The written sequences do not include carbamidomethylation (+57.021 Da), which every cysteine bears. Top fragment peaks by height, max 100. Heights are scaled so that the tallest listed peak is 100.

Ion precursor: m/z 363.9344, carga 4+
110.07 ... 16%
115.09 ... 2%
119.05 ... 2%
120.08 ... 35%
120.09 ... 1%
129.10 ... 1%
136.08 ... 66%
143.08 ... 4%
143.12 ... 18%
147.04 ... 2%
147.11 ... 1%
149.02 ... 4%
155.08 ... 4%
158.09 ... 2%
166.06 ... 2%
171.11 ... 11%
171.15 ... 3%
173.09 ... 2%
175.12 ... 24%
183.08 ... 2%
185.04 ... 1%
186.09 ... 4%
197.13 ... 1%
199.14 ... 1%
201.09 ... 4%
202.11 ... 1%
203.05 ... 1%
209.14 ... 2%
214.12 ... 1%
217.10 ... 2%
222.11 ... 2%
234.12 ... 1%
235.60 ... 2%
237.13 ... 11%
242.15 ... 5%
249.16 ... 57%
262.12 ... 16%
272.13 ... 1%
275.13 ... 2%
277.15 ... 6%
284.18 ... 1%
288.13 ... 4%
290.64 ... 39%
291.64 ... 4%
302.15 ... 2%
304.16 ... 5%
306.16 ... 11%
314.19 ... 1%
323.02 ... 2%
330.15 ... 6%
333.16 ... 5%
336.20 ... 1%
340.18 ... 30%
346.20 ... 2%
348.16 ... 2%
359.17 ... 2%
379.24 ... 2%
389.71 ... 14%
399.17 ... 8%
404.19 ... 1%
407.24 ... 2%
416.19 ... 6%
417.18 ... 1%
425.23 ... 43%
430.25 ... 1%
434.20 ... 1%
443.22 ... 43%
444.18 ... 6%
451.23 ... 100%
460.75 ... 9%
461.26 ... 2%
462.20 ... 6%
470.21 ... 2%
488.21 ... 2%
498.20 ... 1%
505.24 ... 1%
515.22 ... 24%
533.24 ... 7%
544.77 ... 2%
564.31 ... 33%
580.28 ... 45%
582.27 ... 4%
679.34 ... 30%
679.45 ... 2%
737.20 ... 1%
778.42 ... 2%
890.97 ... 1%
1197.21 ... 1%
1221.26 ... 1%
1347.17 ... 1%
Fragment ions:
mz,ion
175.12,y(1) +R
306.16,y(2) +M
443.22,y(3) +H
222.11,y(3)^2
580.28,y(4) +H
290.64,y(4)^2
679.34,y(5) +V
340.18,y(5)^2
778.42,y(6) +V
389.71,y(6)^2
425.23,y(7)^2 +A
460.75,y(8)^2 +A
201.09,b(2) +Q[Deamidated]A
348.16,b(3) +F
462.20,b(4) +N
533.24,b(5) +A
158.09,y(1)-17
544.77,y(10)-17^2
183.08,b(2)-18
330.15,b(3)-18
444.18,b(4)-18
515.22,b(5)-18
173.09,a(2)
434.20,a(4)
505.24,a(5)
115.09,internal AA-28
143.08,internal AA
143.12,internal AV-28
171.11,internal AV
171.15,internal VV-28
186.09,internal NA
199.14,internal VV
209.14,internal VH-28
214.12,internal AAA
234.12,internal FN-28
237.13,internal VH
242.15,internal AAV
262.12,internal FN
275.13,internal HH
333.16,internal AFN
336.20,internal VVH
404.19,internal AFNA
110.07,immonium H
120.08,immonium F
Proposed sequence: Q[Deamidated]AFNAAAVVHHMR - almost certain
Mods: deamidation on Q1; Chemical formula: C63H97N21O17S; Bonds covered: 11 of 12; From protein: Calcium/calmodulin-dependent protein kinase type 1G (CAMK1G, Q96NX5); Species: Homo sapiens

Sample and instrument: This sample is of Homo sapiens origin. Proteolytic enzyme: trypsin. Dissociation method: HCD.